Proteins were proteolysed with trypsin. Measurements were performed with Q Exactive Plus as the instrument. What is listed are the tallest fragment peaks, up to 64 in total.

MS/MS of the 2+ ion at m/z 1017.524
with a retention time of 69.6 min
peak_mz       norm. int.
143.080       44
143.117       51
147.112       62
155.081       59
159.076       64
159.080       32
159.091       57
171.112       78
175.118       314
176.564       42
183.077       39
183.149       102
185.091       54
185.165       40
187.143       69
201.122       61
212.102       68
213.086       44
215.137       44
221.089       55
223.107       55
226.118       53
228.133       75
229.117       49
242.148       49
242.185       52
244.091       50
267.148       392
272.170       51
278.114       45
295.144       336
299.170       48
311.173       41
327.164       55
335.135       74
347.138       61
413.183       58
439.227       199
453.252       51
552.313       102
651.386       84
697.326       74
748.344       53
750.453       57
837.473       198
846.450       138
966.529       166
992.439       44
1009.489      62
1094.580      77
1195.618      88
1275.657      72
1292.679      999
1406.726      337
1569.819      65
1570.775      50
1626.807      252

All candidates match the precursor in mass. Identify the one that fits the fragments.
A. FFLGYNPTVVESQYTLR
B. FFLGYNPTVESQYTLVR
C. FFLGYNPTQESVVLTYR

Answer: C

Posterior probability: 0.99
Fragment ions:
y(1)+ 175.118
y(3)+ 439.227
y(4)+ 552.313
y(5)+ 651.386
y(6)+ 750.453
y(7)+ 837.473
y(8)+ 966.529
y(9)+ 1094.580
y(10)+ 1195.618
y(11)+ 1292.679
y(12)+ 1406.726
y(13)+ 1569.819
y(14)+ 1626.807
b(2)+ 295.144
y(11)-NH3+ 1275.657
a(2)+ 267.148
int(LG-CO) 143.117
int(LG) 171.112
int(LT-CO) 187.143
int(NP) 212.102
int(LT) 215.137
int(GY) 221.089
int(YN) 278.114
int(PTQ) 327.164
int(GYN) 335.135